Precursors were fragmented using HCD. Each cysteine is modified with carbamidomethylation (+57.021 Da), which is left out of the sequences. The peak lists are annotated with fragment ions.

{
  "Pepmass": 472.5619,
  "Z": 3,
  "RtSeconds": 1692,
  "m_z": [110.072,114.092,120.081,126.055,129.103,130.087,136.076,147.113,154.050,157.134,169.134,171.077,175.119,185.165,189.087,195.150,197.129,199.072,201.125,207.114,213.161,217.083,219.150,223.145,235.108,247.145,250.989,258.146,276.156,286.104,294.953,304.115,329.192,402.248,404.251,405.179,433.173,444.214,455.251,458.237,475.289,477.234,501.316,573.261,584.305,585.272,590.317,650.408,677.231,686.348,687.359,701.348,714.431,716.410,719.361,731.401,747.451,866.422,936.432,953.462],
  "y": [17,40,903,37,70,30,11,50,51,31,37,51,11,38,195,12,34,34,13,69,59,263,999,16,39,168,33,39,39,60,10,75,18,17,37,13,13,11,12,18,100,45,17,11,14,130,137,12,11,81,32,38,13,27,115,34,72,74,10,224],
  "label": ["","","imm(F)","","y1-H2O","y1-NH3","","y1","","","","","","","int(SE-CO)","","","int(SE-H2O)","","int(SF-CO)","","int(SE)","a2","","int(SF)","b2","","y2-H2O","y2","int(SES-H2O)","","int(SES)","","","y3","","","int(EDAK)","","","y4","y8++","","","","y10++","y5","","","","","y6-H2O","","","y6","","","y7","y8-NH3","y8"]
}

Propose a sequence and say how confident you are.
FVSESFEDAKEK (99%)

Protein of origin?
Tryptophan 5-hydroxylase 1 (TPH1, P17752), residues 374 to 385.

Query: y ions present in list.
y1, y2, y3, y4, y5, y6, y7, y8 and y10.

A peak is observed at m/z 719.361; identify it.
Assignment for m/z 719.361: y6, i.e. the last 6 residues (EDAKEK), charge 1+.

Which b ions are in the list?
b2.